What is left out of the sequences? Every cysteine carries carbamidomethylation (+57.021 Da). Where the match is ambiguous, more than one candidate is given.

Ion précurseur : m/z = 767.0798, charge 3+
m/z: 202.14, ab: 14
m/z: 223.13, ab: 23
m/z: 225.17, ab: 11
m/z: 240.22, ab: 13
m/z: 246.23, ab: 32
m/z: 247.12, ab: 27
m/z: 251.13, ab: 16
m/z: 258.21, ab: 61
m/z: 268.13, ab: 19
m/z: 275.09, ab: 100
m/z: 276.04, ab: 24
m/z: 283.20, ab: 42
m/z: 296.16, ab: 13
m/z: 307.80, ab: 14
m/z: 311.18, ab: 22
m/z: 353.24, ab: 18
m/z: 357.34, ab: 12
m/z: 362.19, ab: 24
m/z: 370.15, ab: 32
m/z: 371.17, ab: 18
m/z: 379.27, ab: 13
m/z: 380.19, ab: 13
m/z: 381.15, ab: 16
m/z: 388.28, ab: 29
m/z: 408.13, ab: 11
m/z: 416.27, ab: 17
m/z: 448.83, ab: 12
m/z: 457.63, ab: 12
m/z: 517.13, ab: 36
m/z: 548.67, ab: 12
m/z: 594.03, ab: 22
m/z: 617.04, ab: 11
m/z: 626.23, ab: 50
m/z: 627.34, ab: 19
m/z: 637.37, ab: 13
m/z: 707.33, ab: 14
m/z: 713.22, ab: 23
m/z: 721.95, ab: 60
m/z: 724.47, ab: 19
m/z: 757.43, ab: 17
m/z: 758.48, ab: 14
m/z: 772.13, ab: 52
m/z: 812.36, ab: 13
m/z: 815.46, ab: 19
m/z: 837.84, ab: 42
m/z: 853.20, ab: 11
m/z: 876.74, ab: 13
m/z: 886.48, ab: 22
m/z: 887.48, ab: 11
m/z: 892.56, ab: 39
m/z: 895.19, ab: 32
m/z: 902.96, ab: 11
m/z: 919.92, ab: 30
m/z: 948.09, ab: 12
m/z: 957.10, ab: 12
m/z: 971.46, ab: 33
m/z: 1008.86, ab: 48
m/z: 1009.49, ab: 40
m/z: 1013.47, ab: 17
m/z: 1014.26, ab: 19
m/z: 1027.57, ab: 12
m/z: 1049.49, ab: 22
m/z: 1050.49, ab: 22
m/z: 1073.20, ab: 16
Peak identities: 246.23: y2 +VK, 416.27: y4 +GL, 626.23: y6 +PL, 757.43: y7 +M, 379.27: y7²⁺, 886.48: y8 +E, 1049.49: y9 +Y, 594.03: y10²⁺ +H, 637.37: y11²⁺ +S, 1013.47: y18²⁺, 275.09: b2 +HH, 388.28: b3 +I, 517.13: b4 +E, 307.80: b5²⁺ +P, 713.22: b6 +V, 357.34: b6²⁺, 812.36: b7 +V, 707.33: b12²⁺, 772.13: b13²⁺ +E, 837.84: b14²⁺ +M, 971.46: b17²⁺ +PLG, 1027.57: b18²⁺ +L, 370.15: b3-H2O, 627.34: y6 iso1, 887.48: y8 iso1
Possible sequences: {"HHIEPVVTISHYEMPLGLVK": "99%"}
Elemental formula: C106H167N27O28S; Matched intensity: 44%; Bonds covered: 15 of 19; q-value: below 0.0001; Species: Bacillus subtilis; Neutral mass: 2298.218 Da; Residues the ladder does not order: T8-I9, P15-L16, V19-K20

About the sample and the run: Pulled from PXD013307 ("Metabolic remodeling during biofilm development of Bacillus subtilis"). Biological source: Bacillus subtilis subsp. subtilis NCIB 3610 = ATCC 6051 = DSM 10. Experimental condition: strain: NCIB 3610; material: pellicle biofilm cells; time: 28 h. Proteins were digested with trypsin. Precursor fragmentation: HCD. Fragment m/z values are accurate only to about 0.5.